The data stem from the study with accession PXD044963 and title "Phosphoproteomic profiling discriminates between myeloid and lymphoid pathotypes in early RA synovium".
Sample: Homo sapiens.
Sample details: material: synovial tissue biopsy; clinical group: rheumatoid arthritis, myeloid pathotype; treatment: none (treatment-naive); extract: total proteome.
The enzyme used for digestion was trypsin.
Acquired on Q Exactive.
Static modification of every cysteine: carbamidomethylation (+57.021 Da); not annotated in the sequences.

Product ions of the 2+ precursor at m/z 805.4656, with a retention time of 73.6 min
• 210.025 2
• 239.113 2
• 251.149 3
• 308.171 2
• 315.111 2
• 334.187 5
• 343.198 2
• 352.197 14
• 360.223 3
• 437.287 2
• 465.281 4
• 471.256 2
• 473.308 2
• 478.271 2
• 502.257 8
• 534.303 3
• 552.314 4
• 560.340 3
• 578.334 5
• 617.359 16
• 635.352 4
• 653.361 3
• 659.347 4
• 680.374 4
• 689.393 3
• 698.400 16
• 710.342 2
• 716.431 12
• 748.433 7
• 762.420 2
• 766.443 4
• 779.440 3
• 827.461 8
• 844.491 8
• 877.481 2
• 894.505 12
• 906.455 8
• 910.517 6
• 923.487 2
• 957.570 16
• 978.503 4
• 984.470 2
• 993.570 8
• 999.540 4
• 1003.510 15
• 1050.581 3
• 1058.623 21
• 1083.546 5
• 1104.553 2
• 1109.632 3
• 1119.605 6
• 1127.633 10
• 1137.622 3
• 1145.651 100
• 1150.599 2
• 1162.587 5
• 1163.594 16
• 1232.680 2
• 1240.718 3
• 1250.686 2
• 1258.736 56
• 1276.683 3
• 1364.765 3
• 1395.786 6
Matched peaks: 1145.651 y11 | 1258.736 y12 | 1058.623 y10 | 957.570 y9 | 617.359 y6 | 698.400 y13^2 | 352.197 b3 | 894.505 b8 | 716.431 y7 | 1127.633 y11-H2O | 844.491 y8 | 827.461 y8-NH3 | 993.570 b9 | 748.433 b7-H2O | 1119.605 b11-H2O | 1395.786 y13 | 334.187 b3-H2O | 465.281 b4 | 635.352 b6-H2O | 766.443 b7 | 552.314 b5 | 1137.622 b11 | 1050.581 b10 | 1240.718 y12-H2O | 689.393 y13-H2O^2 | 653.361 b6 | 251.149 internal HL | 1364.765 b13 | 360.223 y3 | 1109.632 a11 | 560.340 y5 | 534.303 b5-H2O | 473.308 y4 | 877.481 b8-NH3 | 437.287 a4 | 343.198 y3-NH3 | 239.113 internal TH
Candidate: ITHLSTLQVGSLNVK, 99%
Monoisotopic mass: 1608.9199 Da
Mass error: -2.0 ppm
Intensity explained: 77%
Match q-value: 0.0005
Protein match: Hydroxyacylglutathione hydrolase, mitochondrial (HAGH, Q16775)
Residues: 137-151
Neutral mass: 1608.917 Da